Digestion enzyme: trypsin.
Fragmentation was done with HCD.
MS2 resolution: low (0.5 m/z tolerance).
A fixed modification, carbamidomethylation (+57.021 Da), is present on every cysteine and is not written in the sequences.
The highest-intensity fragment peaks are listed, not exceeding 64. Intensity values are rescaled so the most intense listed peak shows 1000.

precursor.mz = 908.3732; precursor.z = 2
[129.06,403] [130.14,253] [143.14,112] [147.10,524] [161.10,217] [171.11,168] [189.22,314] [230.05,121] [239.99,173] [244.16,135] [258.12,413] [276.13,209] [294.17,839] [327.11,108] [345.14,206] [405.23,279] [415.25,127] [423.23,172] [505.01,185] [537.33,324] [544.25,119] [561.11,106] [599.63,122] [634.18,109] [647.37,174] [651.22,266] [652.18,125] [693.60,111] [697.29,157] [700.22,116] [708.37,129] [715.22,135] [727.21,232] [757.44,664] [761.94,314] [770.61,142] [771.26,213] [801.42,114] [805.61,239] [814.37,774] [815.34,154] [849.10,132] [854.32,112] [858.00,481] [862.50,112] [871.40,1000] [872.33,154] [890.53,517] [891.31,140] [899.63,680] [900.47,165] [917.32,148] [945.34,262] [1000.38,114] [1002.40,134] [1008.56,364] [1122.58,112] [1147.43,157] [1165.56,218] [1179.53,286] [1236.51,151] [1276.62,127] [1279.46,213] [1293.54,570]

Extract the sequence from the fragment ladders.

In neutral form, the 2+ precursor at m/z 908.3732 has a mass of 1814.732 Da.

Reading the y ions from the C-terminus, with water plus a proton (19.018) as the start:
y1 147.10: +128.08 = K/Q
y2 294.17: +147.07 = F
y3 423.23: +129.06 = E
y4 537.33: +114.10 = N
y5 651.22: +113.89 = N
y6 814.37: +163.15 = Y
y7 871.40: +57.03 = G
y8 1008.56: +137.16 = H
y9 1122.58: +114.02 = N
y10 1179.53: +56.95 = G
y11 1236.51: +56.98 = G
y12 1293.54: +57.03 = G
Remainder from the last y ion to MH+: 522.20 = residues not identified by this step

We read the b series from the N-terminus, starting from a proton (1.007):
b2 189.22: +188.21 = a gap that could be G + M, or S + T
b3 276.13: +86.91 = S
b? 945.34: +669.21 = residues not identified by this step
b? 1002.40: +57.06 = G
b? 1165.56: +163.16 = Y
b? 1279.46: +113.90 = N

Given the precursor mass, the b ion at 276.13 and the y ion at 1293.54 break bonds that are 247.08 apart: a gap that could be C(+57.02) + S

That gives <gap 188.21>S<gap 247.08>GGGNHGYNNEF(K/Q); these steps do not settle the rest.

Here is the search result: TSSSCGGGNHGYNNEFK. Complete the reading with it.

TS accounts for the 188.21 gap (calc. 188.080).
SC[+57.0215] accounts for the 247.08 gap (calc. 247.063).
Peptide mass: 1814.728 Da (calculated).

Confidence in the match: 99%
Annotation:
- y(1), 147.10
- y(2), 294.17
- y(3), 423.23
- y(4), 537.33
- y(5), 651.22
- y(6), 814.37
- y(7), 871.40
- y(8), 1008.56
- y(9), 1122.58
- y(10), 1179.53
- y(11), 1236.51
- y(12), 1293.54
- y(12)^2, 647.37
- y(13)^2, 727.21
- y(16)^2, 858.00
- b(2), 189.22
- b(3), 276.13
- b(10), 945.34
- b(11), 1002.40
- b(12), 1165.56
- b(13), 1279.46
- b(14)^2, 697.29
- y(1)-H2O, 129.06
- y(3)-H2O, 405.23
- y(7)-NH3, 854.32
- b(2)-H2O, 171.11
- b(3)-H2O, 258.12
- b(4)-H2O, 345.14
- b(12)-H2O, 1147.43
- a(2), 161.10
- a(10), 917.32
- b(15)^2 or y(14)-H2O^2, 761.94
- precursor-H2O^2, 899.63
- y(5) 13C, 652.18
- y(6) 13C, 815.34
- y(7) 13C, 872.33